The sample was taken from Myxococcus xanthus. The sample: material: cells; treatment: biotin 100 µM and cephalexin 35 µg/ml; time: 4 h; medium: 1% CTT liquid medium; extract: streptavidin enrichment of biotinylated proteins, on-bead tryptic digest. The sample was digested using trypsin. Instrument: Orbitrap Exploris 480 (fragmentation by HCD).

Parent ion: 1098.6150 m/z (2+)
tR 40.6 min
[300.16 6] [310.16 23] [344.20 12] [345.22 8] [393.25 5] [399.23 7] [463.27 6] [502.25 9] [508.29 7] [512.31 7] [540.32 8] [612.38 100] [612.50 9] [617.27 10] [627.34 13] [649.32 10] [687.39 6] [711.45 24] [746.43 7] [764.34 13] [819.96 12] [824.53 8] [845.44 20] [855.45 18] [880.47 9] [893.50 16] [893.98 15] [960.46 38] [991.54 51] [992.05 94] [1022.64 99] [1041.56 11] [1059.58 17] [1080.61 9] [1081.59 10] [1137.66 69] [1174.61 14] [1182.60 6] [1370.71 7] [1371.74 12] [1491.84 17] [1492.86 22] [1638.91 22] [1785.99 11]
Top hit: TLPVFFK(+226.08)DPTLVPAVVAR - probable
Mods: biotinylation on K7
Chemical formula: C105H166N24O25S
Theoretical neutral mass: 2195.2177 Da
Mass error: -1.0 ppm
Bond coverage: 10 of 17
Precursor neutral mass: 2195.215 Da
Residues the ladder does not order: T1-L2, P3-V4, P9-T10, P13-V15, V16-R18
What each peak is:
- y6, 612.38
- y10, 1022.64
- y16(2+) isotope, 992.05
- y11, 1137.66
- y16(2+), 991.54
- internal PVFFK(+226.08)D, 960.46
- y7, 711.45
- y13, 1638.91
- internal PVFFK(+226.08), 845.44
- b7, 1059.58
- y12, 1491.84
- y14(2+), 893.50
- b8, 1174.61
- b9-H2O(2+), 627.34
- internal FFK(+226.08)D, 764.34
- y13(2+), 819.96
- internal PVF, 344.20
- b7-H2O, 1041.56
- y14, 1785.99
- internal FK(+226.08)D, 617.27
- internal FFK(+226.08), 649.32
- internal FK(+226.08), 502.25
- y8, 824.53
- y3, 345.22
- b5-H2O, 540.32
- y12(2+), 746.43
- b6-H2O, 687.39
- b4-H2O, 393.25